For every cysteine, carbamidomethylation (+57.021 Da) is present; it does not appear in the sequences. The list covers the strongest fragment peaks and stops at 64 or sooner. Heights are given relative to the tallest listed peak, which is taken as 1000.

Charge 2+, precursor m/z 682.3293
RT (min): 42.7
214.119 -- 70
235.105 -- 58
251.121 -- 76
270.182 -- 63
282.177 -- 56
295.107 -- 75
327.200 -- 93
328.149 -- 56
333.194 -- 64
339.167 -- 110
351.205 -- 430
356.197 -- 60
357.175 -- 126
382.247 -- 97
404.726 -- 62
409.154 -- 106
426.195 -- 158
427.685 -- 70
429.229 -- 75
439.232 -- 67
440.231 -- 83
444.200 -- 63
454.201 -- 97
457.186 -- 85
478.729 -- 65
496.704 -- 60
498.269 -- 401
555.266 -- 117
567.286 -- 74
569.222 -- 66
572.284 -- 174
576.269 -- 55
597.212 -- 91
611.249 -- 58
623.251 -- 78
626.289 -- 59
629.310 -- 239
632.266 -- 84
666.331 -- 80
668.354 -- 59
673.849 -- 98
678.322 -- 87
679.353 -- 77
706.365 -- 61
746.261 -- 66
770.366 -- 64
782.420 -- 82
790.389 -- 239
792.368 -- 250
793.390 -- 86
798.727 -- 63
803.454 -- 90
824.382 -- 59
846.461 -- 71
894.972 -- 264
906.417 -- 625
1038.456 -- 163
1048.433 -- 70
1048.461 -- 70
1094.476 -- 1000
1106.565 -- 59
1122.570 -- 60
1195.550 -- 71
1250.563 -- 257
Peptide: LGVGMNYMFFGK, almost certain, 99%
Mods: none; Formula: C64H94N14O15S2; Backbone bonds with an ion: 8 of 11; Measured neutral mass: 1362.644 Da; Residues the ladder does not order: G2-V3, F10-K12
Fragment matches:
214.119 -- 70 = GVG internal
235.105 -- 58 = unknown
251.121 -- 76 = unknown
270.182 -- 63 = b3
282.177 -- 56 = unknown
295.107 -- 75 = unknown
327.200 -- 93 = b4
328.149 -- 56 = unknown
333.194 -- 64 = unknown
339.167 -- 110 = unknown
351.205 -- 430 = y3
356.197 -- 60 = unknown
357.175 -- 126 = unknown
382.247 -- 97 = unknown
404.726 -- 62 = unknown
409.154 -- 106 = MNY internal
426.195 -- 158 = unknown
427.685 -- 70 = unknown
429.229 -- 75 = unknown
439.232 -- 67 = unknown
440.231 -- 83 = b5-H2O
444.200 -- 63 = unknown
454.201 -- 97 = unknown
457.186 -- 85 = unknown
478.729 -- 65 = unknown
496.704 -- 60 = unknown
498.269 -- 401 = y4
555.266 -- 117 = b6-NH3
567.286 -- 74 = unknown
569.222 -- 66 = unknown
572.284 -- 174 = b6
576.269 -- 55 = unknown
597.212 -- 91 = unknown
611.249 -- 58 = unknown
623.251 -- 78 = unknown
626.289 -- 59 = unknown
629.310 -- 239 = y5
632.266 -- 84 = unknown
666.331 -- 80 = unknown
668.354 -- 59 = unknown
673.849 -- 98 = unknown
678.322 -- 87 = unknown
679.353 -- 77 = unknown
706.365 -- 61 = unknown
746.261 -- 66 = unknown
770.366 -- 64 = unknown
782.420 -- 82 = unknown
790.389 -- 239 = unknown
792.368 -- 250 = y6
793.390 -- 86 = unknown
798.727 -- 63 = unknown
803.454 -- 90 = unknown
824.382 -- 59 = unknown
846.461 -- 71 = unknown
894.972 -- 264 = unknown
906.417 -- 625 = y7
1038.456 -- 163 = unknown
1048.433 -- 70 = unknown
1048.461 -- 70 = unknown
1094.476 -- 1000 = y9
1106.565 -- 59 = unknown
1122.570 -- 60 = unknown
1195.550 -- 71 = unknown
1250.563 -- 257 = y11

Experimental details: The material is from Caulobacter vibrioides NA1000. Recorded for this sample: strain: NA1000; material: whole cells. Digest: trypsin. Analysis was carried out on timsTOF Pro.